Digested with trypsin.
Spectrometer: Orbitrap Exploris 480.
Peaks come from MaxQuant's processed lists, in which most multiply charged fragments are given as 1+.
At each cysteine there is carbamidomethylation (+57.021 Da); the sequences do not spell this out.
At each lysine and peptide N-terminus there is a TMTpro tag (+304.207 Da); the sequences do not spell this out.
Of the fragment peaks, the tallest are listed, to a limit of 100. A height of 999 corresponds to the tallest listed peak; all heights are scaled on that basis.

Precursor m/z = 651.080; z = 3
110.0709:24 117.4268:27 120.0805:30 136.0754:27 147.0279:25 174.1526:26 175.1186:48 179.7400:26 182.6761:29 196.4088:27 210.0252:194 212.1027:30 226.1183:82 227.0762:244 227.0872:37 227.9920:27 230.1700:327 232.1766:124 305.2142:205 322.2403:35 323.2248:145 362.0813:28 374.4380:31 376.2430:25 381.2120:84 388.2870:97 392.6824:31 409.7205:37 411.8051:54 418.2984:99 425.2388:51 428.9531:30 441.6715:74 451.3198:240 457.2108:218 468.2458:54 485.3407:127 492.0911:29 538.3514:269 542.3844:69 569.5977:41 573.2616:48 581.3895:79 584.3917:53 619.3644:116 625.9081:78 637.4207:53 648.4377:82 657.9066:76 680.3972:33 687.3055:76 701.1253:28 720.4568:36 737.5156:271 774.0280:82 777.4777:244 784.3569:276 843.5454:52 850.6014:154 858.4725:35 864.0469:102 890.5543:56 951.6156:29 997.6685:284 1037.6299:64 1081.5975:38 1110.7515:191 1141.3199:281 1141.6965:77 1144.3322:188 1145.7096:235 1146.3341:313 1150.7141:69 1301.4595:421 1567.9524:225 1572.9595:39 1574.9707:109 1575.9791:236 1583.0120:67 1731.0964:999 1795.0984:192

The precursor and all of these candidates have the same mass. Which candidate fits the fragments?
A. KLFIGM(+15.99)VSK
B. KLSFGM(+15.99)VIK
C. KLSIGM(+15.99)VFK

A, sequence KLFIGM(+15.99)VSK.

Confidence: 0.99
Fragment assignments:
ion	m/z
b3	997.67
b1	737.52
y2	538.35
y5-CH4SO	777.48
y1	451.32
whole tag	305.21
b4	1110.75
b2	850.60
b6(2+)	657.91
y8-CH4SO	1150.71
y7-CH4SO	1037.63
b5(2+)	584.39
y3	637.42
y4-CH4SO	720.46
immonium F	120.08